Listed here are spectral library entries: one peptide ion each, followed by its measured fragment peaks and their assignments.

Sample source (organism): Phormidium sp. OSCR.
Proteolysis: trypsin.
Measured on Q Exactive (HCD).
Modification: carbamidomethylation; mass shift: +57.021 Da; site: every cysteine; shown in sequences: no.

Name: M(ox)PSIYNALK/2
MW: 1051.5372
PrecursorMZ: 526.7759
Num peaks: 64
74.061 40
84.045 94
84.081 225 immonium K-NH3
86.097 999 immonium L/I
87.056 61 immonium N
96.905 111
102.055 55
114.354 29
120.081 164
129.066 36
129.102 362 y_1-H2O
130.050 41
130.086 295 y_1-NH3
136.075 624 immonium Y
143.118 32
147.076 122
147.113 473 y_1
148.060 56
153.102 40
157.097 30
170.045 29
173.128 143 internal-SI-CO
175.119 150
181.097 454 b_2-CH4SO
187.070 37
193.098 27
200.074 105
201.123 118 internal-SI
215.138 32
217.101 135 a_2
217.134 36
240.098 40
245.095 197 b_2
246.129 30
246.155 136
249.159 47
260.196 129 y_2
278.113 96 internal-YN
308.160 336
315.127 29
331.233 127 y_3
332.126 30 b_3
349.150 53 internal-YNA
427.203 32 b_4-H2O
445.276 144 y_4
453.255 107 y_8(2+)
459.260 33
461.231 28
485.768 44
494.776 316 p-CH4SO(2+)
549.271 55
551.275 28
591.312 43 y_5-NH3
608.342 403 y_5
658.313 32
686.352 39
688.347 31
721.426 91 y_6
729.348 138
790.447 35 y_7-H2O
808.456 232 y_7
839.416 30
842.434 45 b_8-CH4SO
905.501 146 y_8
Confidence: 99%

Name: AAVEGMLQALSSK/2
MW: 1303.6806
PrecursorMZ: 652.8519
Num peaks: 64
101.071 126 immonium Q
115.087 358 a_2
120.081 350
129.102 178 y_1-H2O
136.076 562
143.081 529 b_2
143.118 133 internal-AV-CO
147.113 165 y_1
157.133 117 internal-AL-CO
171.112 99 internal-AV
175.119 287
185.129 99 internal-AL
185.165 71
187.144 80
197.128 403
199.180 112
201.123 366 internal-LS
215.139 79
229.118 339 internal-VE
230.113 93
234.145 147 y_2
235.144 307
242.150 475 b_3
244.165 256
246.123 213
247.107 185
258.108 78
263.138 93
264.134 168
272.172 85
274.119 120
286.139 142 internal-VEG
290.146 101
292.129 97
297.156 74
321.176 469 y_3
322.186 111
363.202 76
371.190 73 b_4
427.159 127
434.260 176 y_4
435.271 98
445.172 143
505.298 346 y_5
559.254 71 b_6
563.330 134
616.330 107 y_6-NH3
628.344 75
633.356 263 y_6
643.834 264
726.393 533
746.438 367 y_7
816.358 93
825.463 187
875.502 106
876.500 134
877.474 227 y_8
926.511 131
934.502 999 y_9
1013.541 330
1041.566 71
1045.531 103 y_10-H2O
1063.543 578 y_10
1162.607 87 y_11
Confidence: 90%